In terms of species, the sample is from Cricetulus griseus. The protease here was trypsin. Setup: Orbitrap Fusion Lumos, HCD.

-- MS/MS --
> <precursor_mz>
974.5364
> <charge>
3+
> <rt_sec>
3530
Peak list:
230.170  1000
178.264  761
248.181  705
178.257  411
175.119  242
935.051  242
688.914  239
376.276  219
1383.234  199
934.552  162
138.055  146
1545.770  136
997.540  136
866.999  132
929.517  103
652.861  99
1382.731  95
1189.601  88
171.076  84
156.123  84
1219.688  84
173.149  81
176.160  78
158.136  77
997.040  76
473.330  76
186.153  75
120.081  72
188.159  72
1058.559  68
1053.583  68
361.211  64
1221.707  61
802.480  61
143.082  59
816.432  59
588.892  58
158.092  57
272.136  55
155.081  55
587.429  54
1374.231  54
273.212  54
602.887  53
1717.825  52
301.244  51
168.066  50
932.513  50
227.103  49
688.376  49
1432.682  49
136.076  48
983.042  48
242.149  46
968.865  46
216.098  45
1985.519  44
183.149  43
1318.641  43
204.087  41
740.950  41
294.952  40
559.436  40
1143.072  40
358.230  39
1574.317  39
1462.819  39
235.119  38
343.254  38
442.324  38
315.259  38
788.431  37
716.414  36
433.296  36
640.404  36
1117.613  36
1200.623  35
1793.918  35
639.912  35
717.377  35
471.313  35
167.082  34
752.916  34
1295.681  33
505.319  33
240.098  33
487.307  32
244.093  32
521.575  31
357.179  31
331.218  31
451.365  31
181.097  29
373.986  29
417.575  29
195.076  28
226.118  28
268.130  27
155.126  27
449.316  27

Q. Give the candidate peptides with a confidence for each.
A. (+229.16)-K(+229.16)K(+229.16)MEGDLNEMEIQLSQANR [high]

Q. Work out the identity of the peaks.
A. 158.092 -> y1-NH3, 175.119 -> y1, 230.170 -> tag ion, 272.136 -> y2-NH3, 357.179 -> internal LNE, 559.436 -> a1, 587.429 -> b1, 602.887 -> b4 2+, 688.376 -> y6, 688.914 -> b6 2+, 802.480 -> b8 2+, 816.432 -> y7, 866.999 -> b9 2+, 929.517 -> y8, 932.513 -> b10 2+, 968.865 -> p-NH3 3+, 997.040 -> b11 2+, 997.540 -> b11 2+ isotope, 1053.583 -> b12 2+, 1058.559 -> y9, 1117.613 -> b13 2+, 1189.601 -> y10, 1318.641 -> y11, 1374.231 -> b18 2+, 1432.682 -> y12, 1545.770 -> y13, 1717.825 -> y15

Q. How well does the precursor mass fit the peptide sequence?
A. We calculate m/z 974.5312, so the error is +5.3 ppm.

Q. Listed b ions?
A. b1, b4, b6, b8, b9, b10, b11, b12, b13 and b18.